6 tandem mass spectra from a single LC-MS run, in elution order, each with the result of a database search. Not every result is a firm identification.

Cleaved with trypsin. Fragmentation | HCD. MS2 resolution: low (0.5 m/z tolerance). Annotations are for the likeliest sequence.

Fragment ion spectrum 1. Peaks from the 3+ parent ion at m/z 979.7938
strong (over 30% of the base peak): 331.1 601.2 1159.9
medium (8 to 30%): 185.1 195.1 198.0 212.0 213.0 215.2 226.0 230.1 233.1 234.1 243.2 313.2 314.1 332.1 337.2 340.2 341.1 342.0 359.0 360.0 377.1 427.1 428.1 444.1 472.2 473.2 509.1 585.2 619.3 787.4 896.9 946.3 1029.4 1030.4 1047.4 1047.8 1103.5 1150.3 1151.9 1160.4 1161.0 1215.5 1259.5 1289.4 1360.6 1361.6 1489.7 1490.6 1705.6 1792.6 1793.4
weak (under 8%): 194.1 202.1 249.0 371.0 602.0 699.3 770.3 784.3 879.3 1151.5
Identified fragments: y3 at 331.1; y21(2+) at 1159.9; b5-H2O at 601.2; b2 at 230.1; y2 at 234.1; y9 at 1029.4; b3 at 377.1; b2-H2O at 212.0; y4 at 444.1; b4-NH3 at 473.2; y11 at 1259.5; b4-H2O at 472.2; y3-H2O at 313.2; y12 at 1360.6; y13 at 1489.7; y17(2+) or b17-H2O(2+) at 946.3; y16 at 1792.6; y13 13C at 1490.6; y4-NH3 at 427.1; y19(2+) at 1047.8; b5 at 619.3; y15 at 1705.6; y9 13C at 1030.4; y12 13C at 1361.6; y16 13C at 1793.4; y16(2+) at 896.9; y7 at 787.4; b11-NH3 or y22-H2O(2+) at 1215.5; b5-H2O 13C at 602.0; b6-NH3 at 699.3; y7-NH3 at 770.3; a2 at 202.1
Proposed peptides: {"QTFLEPQN[Deamidated]SVSSEETDDNKQNTLPSK": 0.70, "QTFLEPQ[Deamidated]NSVSSEETDDNKQNTLPSK": 0.25}

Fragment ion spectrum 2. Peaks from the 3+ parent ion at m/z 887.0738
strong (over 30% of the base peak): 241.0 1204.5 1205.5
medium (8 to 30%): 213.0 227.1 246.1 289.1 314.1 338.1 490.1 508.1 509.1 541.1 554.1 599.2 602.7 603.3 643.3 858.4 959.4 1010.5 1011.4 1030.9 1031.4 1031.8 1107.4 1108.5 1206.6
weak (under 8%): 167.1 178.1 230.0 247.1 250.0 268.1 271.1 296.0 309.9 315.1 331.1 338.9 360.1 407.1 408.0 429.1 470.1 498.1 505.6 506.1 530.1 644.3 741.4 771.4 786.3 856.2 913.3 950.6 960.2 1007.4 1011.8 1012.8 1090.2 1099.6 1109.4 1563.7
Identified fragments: y14 at 1204.5; y14 13C at 1205.5; b2 at 241.0; a2 at 213.0; y13 at 1107.4; b3 at 338.1; y2 at 246.1; y22(2+) at 1031.4; y13(2+) at 554.1; y12 at 1010.5; y13 13C at 1108.5; b5 at 599.2; y7 at 643.3; y12 13C at 1011.4; y14(2+) at 602.7; y11 at 913.3; a4 at 470.1; b9-H2O at 1007.4; b4 at 498.1; y7 13C at 644.3; y17 at 1563.7; y12(2+) at 505.6
Proposed peptides: {"C[Pyro-carbamidomethyl]PPC[Carbamidomethyl]TPESLAAC[Carbamidomethyl]KPPPGAAAGPAGDAR": 0.40}

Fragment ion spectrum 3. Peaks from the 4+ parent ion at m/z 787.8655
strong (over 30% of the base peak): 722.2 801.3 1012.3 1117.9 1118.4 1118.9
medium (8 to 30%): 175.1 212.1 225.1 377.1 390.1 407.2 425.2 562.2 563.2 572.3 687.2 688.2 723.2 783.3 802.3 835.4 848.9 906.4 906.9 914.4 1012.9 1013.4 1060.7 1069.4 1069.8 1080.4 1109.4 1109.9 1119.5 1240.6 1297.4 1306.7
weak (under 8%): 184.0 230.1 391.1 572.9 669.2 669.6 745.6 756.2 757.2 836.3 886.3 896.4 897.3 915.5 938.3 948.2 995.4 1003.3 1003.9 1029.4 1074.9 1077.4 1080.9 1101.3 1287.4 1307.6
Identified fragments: y18(2+) at 1117.9; b7 at 801.3; y6 at 722.2; y16(2+) at 1012.3; y5 at 562.2; b6 at 687.2; y3 at 390.1; b7 13C at 802.3; y14(2+) at 906.4; b4 at 425.2; b2 at 225.1; y17(2+) at 1069.4; y13(2+) at 848.9; y1 at 175.1; b5 at 572.3; b8 at 914.4; y10 at 1240.6; b6 13C at 688.2; y7 at 835.4; b4-H2O at 407.2; y6 13C at 723.2; y3 13C at 391.1; b8 13C at 915.5; y9 at 1077.4; b8-H2O at 896.4
Proposed peptides: {"HSTVFDNLPNPDDRKD[Carbamidomethyl]YELLC[Carbamidomethyl]GDNTR": 0.40, "HSTVFDNLPNPDDRK[Carbamidomethyl]DYELLC[Carbamidomethyl]GDNTR": 0.20, "HSTVFDNLPNPDDRKDYE[Carbamidomethyl]LLC[Carbamidomethyl]GDNTR": 0.10}

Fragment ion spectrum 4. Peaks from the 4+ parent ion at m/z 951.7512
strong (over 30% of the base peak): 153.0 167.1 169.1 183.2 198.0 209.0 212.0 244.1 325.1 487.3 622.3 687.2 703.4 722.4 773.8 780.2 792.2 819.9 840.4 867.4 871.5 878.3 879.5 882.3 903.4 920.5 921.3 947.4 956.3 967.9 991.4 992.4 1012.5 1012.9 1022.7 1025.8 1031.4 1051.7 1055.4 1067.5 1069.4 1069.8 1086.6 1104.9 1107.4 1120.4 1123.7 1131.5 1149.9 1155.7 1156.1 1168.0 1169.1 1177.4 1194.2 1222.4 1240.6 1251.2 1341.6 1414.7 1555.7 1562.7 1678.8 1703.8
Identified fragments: -
Proposed peptides: unidentified

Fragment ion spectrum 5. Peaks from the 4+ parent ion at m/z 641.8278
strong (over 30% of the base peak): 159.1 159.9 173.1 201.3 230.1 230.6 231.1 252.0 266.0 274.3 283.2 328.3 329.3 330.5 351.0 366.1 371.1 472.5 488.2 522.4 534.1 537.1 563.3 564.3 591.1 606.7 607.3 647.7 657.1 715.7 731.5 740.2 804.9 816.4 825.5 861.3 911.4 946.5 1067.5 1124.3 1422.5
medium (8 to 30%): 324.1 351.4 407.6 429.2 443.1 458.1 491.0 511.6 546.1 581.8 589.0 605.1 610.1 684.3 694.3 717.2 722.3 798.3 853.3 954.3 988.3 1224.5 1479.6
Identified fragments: a2 at 230.1; immonium W at 159.1; y13(3+) at 537.1; y15(2+) at 911.4; y3 at 351.0; y14(2+) at 861.3; y9 at 1067.5; y11(2+) at 647.7; y7 at 816.4; y13(2+) at 804.9; y4 at 488.2; b12-H2O(2+) or b12-NH3(2+) at 684.3; y7-H2O or b14-NH3(2+) at 798.3
Proposed peptides: {"[Carbamidomethyl]-TVGGKEDVIWELLNHAQEHFGK": 0.55, "TVGGKE[Carbamidomethyl]DVIWELLNHAQEHFGK": 0.05, "TVGGKED[Carbamidomethyl]VIWELLNHAQEHFGK": 0.05}

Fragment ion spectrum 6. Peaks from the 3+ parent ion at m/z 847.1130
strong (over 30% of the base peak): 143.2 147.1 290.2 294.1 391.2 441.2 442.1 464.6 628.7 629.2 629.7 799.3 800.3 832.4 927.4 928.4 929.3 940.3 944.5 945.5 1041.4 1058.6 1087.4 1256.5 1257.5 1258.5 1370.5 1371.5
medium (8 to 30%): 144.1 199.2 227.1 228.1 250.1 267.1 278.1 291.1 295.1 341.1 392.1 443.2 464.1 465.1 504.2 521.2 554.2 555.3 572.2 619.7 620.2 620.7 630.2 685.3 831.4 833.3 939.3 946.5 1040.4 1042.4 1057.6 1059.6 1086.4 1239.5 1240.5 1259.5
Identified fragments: y3 at 441.2; b10(2+) at 629.2; y15(2+) at 928.4; b10 at 1256.5; a2 at 290.2; b7 at 927.4; a1 at 143.2; y7 at 944.5; y2 at 294.1; b6 at 799.3; b7(2+) at 464.6; y1 at 147.1; y8 at 1057.6; y4 at 554.2; y6 at 831.4; b8 at 1040.4; b8(2+) at 521.2; b11(2+) at 685.3; b10-H2O(2+) at 619.7; b10-NH3 at 1239.5
Proposed peptides: {"[Carbamidomethyl]-LFNDHDQLTDLILLNYIFFK": 0.35, "LFNDH[Carbamidomethyl]DQLTDLILLNYIFFK": 0.25, "LFND[Carbamidomethyl]HDQLTDLILLNYIFFK": 0.10, "LFNDHD[Carbamidomethyl]QLTDLILLNYIFFK": 0.05}